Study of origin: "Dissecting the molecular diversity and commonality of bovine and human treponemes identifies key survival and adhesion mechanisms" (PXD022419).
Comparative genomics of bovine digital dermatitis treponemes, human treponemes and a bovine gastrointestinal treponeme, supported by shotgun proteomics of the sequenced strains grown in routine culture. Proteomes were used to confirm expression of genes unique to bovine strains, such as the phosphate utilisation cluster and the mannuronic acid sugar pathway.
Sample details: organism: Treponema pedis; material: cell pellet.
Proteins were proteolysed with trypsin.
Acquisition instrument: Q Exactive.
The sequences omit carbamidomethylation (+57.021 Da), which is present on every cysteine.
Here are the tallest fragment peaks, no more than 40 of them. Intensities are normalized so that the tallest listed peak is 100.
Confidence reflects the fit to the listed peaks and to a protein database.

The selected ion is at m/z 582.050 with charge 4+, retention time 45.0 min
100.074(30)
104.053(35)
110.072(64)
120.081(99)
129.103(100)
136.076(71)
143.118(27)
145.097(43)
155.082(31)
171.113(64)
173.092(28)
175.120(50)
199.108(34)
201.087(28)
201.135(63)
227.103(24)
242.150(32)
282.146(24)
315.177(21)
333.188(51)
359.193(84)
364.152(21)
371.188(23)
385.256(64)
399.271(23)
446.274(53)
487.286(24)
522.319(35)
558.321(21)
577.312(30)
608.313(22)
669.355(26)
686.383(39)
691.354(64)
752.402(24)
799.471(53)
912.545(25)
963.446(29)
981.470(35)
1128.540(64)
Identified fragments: 110.07 is imm. H, 120.08 is imm. F, 143.12 is a2+, 171.11 is b2+, 175.12 is y1+, 385.26 is y3+, 522.32 is y4+, 669.36 is y11-NH3++, 752.40 is y6+, 963.45 is y8-H2O+, 981.47 is y8+, 1128.54 is y9+
Candidate: LGTPETEDKLIFNDTEHPLR
Confidence: fairly high
Molecular formula: C102H161N27O35 | Intensity explained: 35% | Bonds covered: 7 of 19 | Neutral mass: 2324.171 Da